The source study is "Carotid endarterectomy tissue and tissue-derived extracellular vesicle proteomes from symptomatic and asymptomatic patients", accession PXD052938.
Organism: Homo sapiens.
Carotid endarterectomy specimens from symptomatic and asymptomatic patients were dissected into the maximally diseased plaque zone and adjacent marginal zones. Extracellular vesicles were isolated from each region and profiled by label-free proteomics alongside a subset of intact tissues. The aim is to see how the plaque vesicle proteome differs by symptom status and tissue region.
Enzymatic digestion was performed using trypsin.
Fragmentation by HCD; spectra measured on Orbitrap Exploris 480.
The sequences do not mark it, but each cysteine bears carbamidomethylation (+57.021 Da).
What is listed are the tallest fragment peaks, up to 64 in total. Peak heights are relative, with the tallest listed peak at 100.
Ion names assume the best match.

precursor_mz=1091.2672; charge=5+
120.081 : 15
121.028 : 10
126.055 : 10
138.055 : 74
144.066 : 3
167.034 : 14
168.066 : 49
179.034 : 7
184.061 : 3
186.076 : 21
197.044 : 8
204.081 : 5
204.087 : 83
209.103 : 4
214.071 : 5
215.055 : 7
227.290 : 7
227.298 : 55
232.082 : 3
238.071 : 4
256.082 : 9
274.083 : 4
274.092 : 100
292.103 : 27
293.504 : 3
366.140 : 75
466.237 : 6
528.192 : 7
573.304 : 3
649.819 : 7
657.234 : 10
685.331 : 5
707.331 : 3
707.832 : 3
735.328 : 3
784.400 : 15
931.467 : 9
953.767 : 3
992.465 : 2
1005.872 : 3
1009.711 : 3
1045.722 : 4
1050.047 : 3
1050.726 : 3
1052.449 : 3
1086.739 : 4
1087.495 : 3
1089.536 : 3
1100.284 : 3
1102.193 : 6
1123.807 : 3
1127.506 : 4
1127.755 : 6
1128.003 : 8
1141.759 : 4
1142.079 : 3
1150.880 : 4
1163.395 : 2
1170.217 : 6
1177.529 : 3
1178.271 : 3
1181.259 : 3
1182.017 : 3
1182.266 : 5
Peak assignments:
649.819: y(11)²⁺
707.331: y(12)²⁺ +D
209.103: b(2) +HA
685.331: b(6)
784.400: b(7) +V
931.467: b(8) +F
466.237: b(8)²⁺
573.304: b(10)²⁺ +LT
138.055: oxonium HexNAc fragment
144.066: oxonium HexNAc fragment
168.066: oxonium HexNAc-2H2O
186.076: oxonium HexNAc-H2O
204.087: oxonium HexNAc
274.092: oxonium NeuAc-H2O
292.103: oxonium NeuAc
366.140: oxonium HexHexNAc
528.192: oxonium Hex2HexNAc
657.234: oxonium HexHexNAcNeuAc
1102.193: Y1³⁺
1150.880: Y1+Fuc³⁺
120.081: immonium F
707.832: y(12)²⁺+i
Peptide call: HAELSFVFLTDGVTGN(HexNAc4Hex5Fuc1NeuAc2)DSLHESAHSM(ox)RK [0.90]
Mods: an N-glycan of composition HexNAc4Hex5Fuc1NeuAc2 on N16 and oxidation on M26; Error: +0.4 ppm; Share of listed intensity explained: 69%; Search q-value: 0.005; Source protein: Collagen alpha-2(VI) chain (COL6A2, P12110); Location: 939-966; Measured neutral mass: 5451.300 Da; Stretches of unproven order: H1-A2, E3-F6, L9-T10, D11-N16, S18-K28